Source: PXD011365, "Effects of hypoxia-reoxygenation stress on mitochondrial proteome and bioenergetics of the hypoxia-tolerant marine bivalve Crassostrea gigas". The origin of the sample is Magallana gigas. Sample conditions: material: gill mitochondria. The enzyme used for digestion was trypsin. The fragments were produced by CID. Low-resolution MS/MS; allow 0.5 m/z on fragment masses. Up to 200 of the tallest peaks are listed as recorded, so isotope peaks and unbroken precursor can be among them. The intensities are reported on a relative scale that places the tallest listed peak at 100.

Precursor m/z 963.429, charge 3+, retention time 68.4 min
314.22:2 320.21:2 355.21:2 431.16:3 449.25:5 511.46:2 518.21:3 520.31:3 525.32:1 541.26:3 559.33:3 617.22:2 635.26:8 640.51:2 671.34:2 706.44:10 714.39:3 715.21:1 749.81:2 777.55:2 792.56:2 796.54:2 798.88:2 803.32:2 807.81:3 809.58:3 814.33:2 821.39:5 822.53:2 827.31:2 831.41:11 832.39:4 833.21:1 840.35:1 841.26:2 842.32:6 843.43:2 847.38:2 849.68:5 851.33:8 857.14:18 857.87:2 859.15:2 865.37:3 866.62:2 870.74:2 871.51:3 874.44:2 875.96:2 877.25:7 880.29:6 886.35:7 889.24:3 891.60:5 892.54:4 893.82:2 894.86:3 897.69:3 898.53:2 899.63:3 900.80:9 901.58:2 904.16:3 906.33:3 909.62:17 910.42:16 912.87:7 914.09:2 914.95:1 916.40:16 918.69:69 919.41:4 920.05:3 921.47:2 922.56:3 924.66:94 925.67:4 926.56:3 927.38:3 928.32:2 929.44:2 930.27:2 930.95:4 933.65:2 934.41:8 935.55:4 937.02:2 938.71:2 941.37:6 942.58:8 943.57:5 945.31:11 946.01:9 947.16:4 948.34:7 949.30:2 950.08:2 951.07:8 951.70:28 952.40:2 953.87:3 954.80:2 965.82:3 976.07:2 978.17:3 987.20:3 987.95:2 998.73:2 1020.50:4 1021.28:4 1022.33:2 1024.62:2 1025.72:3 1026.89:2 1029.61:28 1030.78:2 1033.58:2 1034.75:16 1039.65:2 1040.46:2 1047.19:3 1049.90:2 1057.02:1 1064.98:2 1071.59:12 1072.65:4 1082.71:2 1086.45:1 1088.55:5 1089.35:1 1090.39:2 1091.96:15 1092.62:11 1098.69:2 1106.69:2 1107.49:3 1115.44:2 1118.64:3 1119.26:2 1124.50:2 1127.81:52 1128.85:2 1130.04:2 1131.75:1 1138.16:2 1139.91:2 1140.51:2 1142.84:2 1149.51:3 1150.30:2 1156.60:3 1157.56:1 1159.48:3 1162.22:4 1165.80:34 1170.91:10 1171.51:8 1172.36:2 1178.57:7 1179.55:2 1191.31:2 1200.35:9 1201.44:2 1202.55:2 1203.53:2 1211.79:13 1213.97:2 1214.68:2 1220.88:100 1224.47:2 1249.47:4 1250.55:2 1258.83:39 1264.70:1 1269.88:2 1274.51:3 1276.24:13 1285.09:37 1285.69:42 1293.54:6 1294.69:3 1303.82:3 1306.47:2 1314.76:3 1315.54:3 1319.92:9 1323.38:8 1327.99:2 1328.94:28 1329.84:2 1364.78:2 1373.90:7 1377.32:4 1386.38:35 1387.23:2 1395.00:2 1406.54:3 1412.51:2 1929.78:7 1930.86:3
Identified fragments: 320.21 = y3, 449.25 = y4, 635.26 = y6, 831.41 = y8, 1088.55 = y10, 909.62 = y17(2+), 978.17 = y18(2+), 1034.75 = y19(2+), 1091.96 = y20(2+), 1165.80 = y21(2+), 1258.83 = y22(2+), 1323.38 = y23(2+), 1373.90 = y24(2+), 559.33 = b5, 706.44 = b6, 821.39 = b7, 934.41 = b8, 1071.59 = b9, 1929.78 = b17, 1029.61 = b18(2+), 1127.81 = b20(2+), 1170.91 = b21(2+), 1220.88 = b22(2+), 1285.09 = b23(2+), 1328.94 = b24(2+), 1386.38 = b25(2+), 924.66 = b25(3+), 1211.79 = b22-18(2+), 1276.24 = b23-18(2+), 1319.92 = b24-18(2+), 900.80 = b16(2+) or y17-18(2+), 916.40 = b8-18 or y24(3+), 822.53 = b7 isotope, 832.39 = y8 isotope, 935.55 = b8 isotope, 1072.65 = b9 isotope, 1089.35 = y10 isotope, 1930.86 = b17 isotope
Peptide call: AATEWFDLHPEDSDDAEKPVSVESDV
Reliability: 99%
Close rivals: none
Mods: none
Formula: C125H182N30O49
Calculated monoisotopic mass: 2887.2672 Da
Matched intensity: 52%
Backbone bonds with an ion: 17 of 25
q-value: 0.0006
Measured neutral mass: 2887.265 Da